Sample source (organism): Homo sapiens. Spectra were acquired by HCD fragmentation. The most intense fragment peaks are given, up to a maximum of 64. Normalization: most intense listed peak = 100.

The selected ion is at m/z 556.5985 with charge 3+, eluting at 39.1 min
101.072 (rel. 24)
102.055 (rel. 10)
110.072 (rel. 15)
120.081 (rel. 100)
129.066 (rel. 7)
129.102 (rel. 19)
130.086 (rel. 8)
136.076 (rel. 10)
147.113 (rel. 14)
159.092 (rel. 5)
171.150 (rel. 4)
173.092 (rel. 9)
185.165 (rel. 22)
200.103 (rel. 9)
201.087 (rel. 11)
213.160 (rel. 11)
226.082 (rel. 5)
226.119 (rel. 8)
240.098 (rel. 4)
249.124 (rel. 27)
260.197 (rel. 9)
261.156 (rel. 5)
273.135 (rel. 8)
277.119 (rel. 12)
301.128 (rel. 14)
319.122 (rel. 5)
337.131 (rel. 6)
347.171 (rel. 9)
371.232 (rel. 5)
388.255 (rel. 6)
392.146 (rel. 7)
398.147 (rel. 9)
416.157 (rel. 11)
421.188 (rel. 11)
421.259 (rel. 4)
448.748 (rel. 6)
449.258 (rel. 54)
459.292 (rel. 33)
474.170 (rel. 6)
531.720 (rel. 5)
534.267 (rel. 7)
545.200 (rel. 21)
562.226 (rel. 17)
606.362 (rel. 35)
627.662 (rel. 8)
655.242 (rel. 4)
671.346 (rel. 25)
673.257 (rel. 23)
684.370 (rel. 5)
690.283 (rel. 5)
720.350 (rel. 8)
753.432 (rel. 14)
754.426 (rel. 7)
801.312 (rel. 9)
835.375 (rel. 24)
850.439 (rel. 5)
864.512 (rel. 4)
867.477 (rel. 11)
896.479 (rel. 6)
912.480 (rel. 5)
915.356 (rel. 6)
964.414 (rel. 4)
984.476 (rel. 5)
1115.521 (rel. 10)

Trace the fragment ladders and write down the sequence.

The precursor ion (m/z 556.5985, charge 3+) has a neutral mass of 1666.774 Da.

Series: y; read from: C-terminus; start: water plus a proton (19.018):
y1 147.113: +128.095 = K
y2 260.197: +113.084 = L/I
y3 388.255: +128.058 = Q
y4 459.292: +71.037 = A
y5 606.362: +147.070 = F
y6 753.432: +147.070 = F
y7 867.477: +114.045 = N
Final y -> MH+: 800.30 = a gap of unknown composition

The b ladder begins at 1.007 (a proton) and is read from the N-terminus:
b2 301.128: +300.121 = a gap that fits H + Y, or N + W (order open)
b3 416.157: +115.029 = D
b4 545.200: +129.043 = E
b5 673.257: +128.057 = Q
b6 801.312: +128.055 = Q
b7 915.356: +114.044 = N

Sequence with mass gaps: {300.121}DEQQNFFAQLK. L stands for leucine or isoleucine, which have the same mass.

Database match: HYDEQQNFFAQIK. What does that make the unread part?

HY weighs 300.122, for the gap of 300.121.
The whole peptide comes to 1666.774 Da, against 1666.774 measured.

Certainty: confident, 99%
Fragment ions: 101.072 immonium Q; 102.055 immonium E; 110.072 immonium H; 120.081 immonium F; 129.102 y1-H2O+; 130.086 y1-NH3+; 136.076 immonium Y; 147.113 y1+; 200.103 internal AQ; 260.197 y2+; 273.135 a2+; 301.128 b2+; 337.131 b5++; 347.171 internal FAQ; 371.232 y3-NH3+; 388.255 y3+; 398.147 b3-H2O+; 416.157 b3+; 459.292 y4+; 531.720 b8++; 545.200 b4+; 606.362 y5+; 655.242 b5-H2O+; 673.257 b5+; 753.432 y6+; 801.312 b6+; 850.439 y7-NH3+; 867.477 y7+; 915.356 b7+